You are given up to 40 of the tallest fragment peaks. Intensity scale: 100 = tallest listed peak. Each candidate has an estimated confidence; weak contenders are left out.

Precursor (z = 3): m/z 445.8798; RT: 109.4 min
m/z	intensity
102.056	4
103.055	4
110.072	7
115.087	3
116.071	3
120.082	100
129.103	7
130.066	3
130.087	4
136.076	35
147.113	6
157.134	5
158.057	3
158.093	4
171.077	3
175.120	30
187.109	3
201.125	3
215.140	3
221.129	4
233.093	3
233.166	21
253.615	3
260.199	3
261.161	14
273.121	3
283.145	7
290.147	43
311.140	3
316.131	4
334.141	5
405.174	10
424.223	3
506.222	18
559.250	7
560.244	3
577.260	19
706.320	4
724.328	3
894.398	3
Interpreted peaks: 120.082 [immonium F] | 136.076 [immonium Y] | 158.093 [y1-NH3] | 175.120 [y1] | 233.166 [a2] | 253.615 [y4²⁺] | 261.161 [b2] | 273.121 [y2-NH3] | 283.145 [int FY-CO] | 290.147 [y2] | 311.140 [int FY] | 405.174 [y3] | 424.223 [b3] | 506.222 [y4] | 559.250 [y5-H2O] | 577.260 [y5] | 706.320 [y6-H2O] | 724.328 [y6] | 894.398 [y8-H2O]
Peptide: LFYSTFATDDR (99%)
Modifications: none
Elemental formula: C61H86N14O20
Monoisotopic mass: 1334.6143 Da
Mass error: +2.5 ppm

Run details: This one is from Homo sapiens. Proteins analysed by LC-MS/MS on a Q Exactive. The sample: method: Q Exactive, LC-MS/MS. The digest was prepared with trypsin. Fragmentation = HCD.